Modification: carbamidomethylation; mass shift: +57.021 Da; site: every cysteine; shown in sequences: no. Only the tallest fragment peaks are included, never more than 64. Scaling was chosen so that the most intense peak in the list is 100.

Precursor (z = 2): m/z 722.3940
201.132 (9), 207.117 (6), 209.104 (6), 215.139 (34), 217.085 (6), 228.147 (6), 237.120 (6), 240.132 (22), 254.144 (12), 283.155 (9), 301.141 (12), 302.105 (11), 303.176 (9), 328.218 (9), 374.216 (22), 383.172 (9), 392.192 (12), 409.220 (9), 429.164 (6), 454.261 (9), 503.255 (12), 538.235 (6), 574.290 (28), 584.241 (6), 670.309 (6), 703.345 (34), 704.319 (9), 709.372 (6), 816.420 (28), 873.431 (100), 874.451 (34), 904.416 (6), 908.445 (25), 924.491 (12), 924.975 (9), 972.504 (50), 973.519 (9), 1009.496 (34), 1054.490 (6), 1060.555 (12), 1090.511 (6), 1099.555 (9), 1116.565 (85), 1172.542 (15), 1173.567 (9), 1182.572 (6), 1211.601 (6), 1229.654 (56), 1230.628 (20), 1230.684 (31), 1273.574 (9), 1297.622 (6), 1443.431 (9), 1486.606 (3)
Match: TILGSVGIEAEAQR, very strong
Modified residues: none
Calculated mass: 1442.7729 Da
Share of listed intensity explained: 52%
Bond coverage: 10 of 13
Order not shown by the fragments: T1-I2, G4-S5, Q13-R14
Peak identities: 873.431 (y8) | 1116.565 (y11) | 1229.654 (y12) | 972.504 (y9) | 215.139 (b2) | 703.345 (y6) | 574.290 (y5) | 816.420 (y7) | 374.216 (y3) | 503.255 (y4) | 328.218 (b3) | 454.261 (b5-H2O) | 303.176 (y2) | 1099.555 (y11-NH3)

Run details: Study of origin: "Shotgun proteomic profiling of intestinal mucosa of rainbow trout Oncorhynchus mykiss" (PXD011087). Material from Oncorhynchus mykiss was analysed. Experimental condition: material: posterior intestinal mucosa; treatment: mock exposure (sterile tryptic soya broth); time: 3 days post exposure; extract: FASP tryptic digest. Digestion of the proteins employed trypsin. Analysis was carried out on TripleTOF 5600.